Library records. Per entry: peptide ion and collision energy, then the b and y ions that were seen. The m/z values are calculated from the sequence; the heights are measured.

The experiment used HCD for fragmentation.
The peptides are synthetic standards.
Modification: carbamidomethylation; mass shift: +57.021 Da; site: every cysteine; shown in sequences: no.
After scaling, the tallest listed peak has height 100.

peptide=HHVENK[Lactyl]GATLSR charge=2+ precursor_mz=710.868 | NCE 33
175.119,6(y1+) 275.125,56(b2+) 374.194,8(b3+) 375.235,3(y3+) 476.283,4(y4+) 503.236,3(b4+) 547.320,2(y5+) 604.341,10(y6+)
642.339,63(y11++) 804.457,6(y7+) 817.395,4(b6+) 918.500,13(y8+) 1047.543,55(y9+) 1146.611,100(y10+) 1283.670,13(y11+)

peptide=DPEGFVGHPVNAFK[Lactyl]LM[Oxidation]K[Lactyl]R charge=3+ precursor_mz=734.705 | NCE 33
175.119,93(y1+) 213.087,100(b2+) 318.181,8(y4++) 342.130,54(b3+) 375.235,16(y2+) 399.151,15(b4+) 418.239,11(y5++) 491.773,6(y6++)
522.270,13(y3+) 527.292,9(y7++) 546.219,15(b5+) 575.270,9(b11++) 610.788,7(b12++) 635.354,54(y4+) 682.374,18(y10++) 779.414,21(y12++)
828.948,15(y13++) 835.471,45(y5+) 839.368,11(b8+) 902.482,15(y14++) 930.993,38(y15++) 982.539,24(y6+) 995.514,70(y16++) 1035.489,12(b10+)
1053.576,16(y7+) 1167.619,41(y8+) 1220.569,9(b12+) 1266.688,13(y9+) 1363.740,78(y10+) 1367.638,7(b13+)

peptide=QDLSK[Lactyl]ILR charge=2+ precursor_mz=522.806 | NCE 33
175.119,100(y1+) 244.093,20(b2+) 288.203,49(y2+) 357.177,8(b3+) 401.287,48(y3+) 601.403,64(y4+) 688.435,53(y5+) 801.519,16(y6+)

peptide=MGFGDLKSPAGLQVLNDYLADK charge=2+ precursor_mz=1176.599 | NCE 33
147.113,11(y1+) 262.140,17(y2+) 333.177,29(y3+) 446.261,20(y4+) 531.258,2(b11++) 609.324,19(y5+) 724.351,16(y6+) 758.904,11(y14++)
838.394,37(y7+) 951.478,42(y8+) 1050.547,29(y9+) 1178.605,25(y10+) 1291.689,10(y11+) 1348.711,31(y12+) 1419.748,11(y13+) 1516.801,100(y14+)
1603.833,65(y15+)

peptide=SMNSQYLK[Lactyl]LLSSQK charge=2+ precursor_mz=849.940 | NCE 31
147.113,27(y1+) 219.080,47(b2+) 275.171,7(y2+) 333.123,20(b3+) 362.203,49(y3+) 420.155,10(b4+) 449.235,100(y4+) 548.213,16(b5+)
562.320,38(y5+) 576.337,5(y9++) 669.342,1(b11++) 675.404,44(y6+) 711.277,7(b6+) 824.361,12(b7+) 875.520,38(y7+) 988.604,49(y8+)
1024.477,2(b8+) 1151.667,55(y9+) 1250.645,2(b10+) 1279.726,4(y10+) 1366.758,17(y11+)

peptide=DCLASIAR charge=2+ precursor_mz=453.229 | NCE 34
175.119,27(y1+) 246.156,7(y2+) 276.065,46(b2+) 359.240,7(y3+) 389.149,4(b3+) 446.272,40(y4+) 460.186,1(b4+) 517.309,100(y5+)
630.393,81(y6+) 790.424,1(y7+)

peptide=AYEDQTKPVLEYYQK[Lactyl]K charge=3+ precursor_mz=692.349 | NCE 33
147.113,43(y1+) 235.108,45(b2+) 319.679,4(y4++) 347.229,45(y2+) 364.150,6(b3+) 401.211,4(y5++) 475.287,17(y3+) 479.177,3(b4+)
607.236,2(b5+) 620.335,9(y9++) 638.351,41(y4+) 684.382,6(y10++) 708.284,7(b6+) 734.906,4(y11++) 798.935,3(y12++) 836.378,3(b7+)
856.449,15(y13++) 920.970,22(y14++) 930.457,33(y6+) 1002.502,3(y15++) 1032.500,7(b9+) 1043.541,22(y7+) 1142.609,6(y8+) 1145.584,2(b10+)
1239.662,100(y9+) 1274.626,5(b11+) 1367.757,7(y10+) 1468.805,5(y11+)

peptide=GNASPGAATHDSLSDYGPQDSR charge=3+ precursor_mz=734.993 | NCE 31
172.072,72(b2+) 175.119,92(y1+) 243.109,37(b3+) 253.122,8(y4++) 262.151,27(y2+) 301.648,7(y5++) 330.141,24(b4+) 377.178,20(y3+)
411.691,4(y7++) 484.215,2(b6+) 512.720,1(y9++) 569.262,15(y10++) 602.289,16(y5+) 659.311,35(y6+) 670.292,4(y12++) 727.337,4(b9+)
738.821,11(y13++) 772.834,2(b16++) 789.345,2(y14++) 822.374,31(y7+) 860.382,3(y16++) 864.396,1(b10+) 888.893,12(y17++) 937.401,100(y8+)
937.419,100(y18++) 980.935,12(y19++) 1016.454,5(y20++) 1024.433,16(y9+) 1224.549,4(y11+) 1339.576,6(y12+) 1476.635,1(y13+) 1577.683,1(y14+)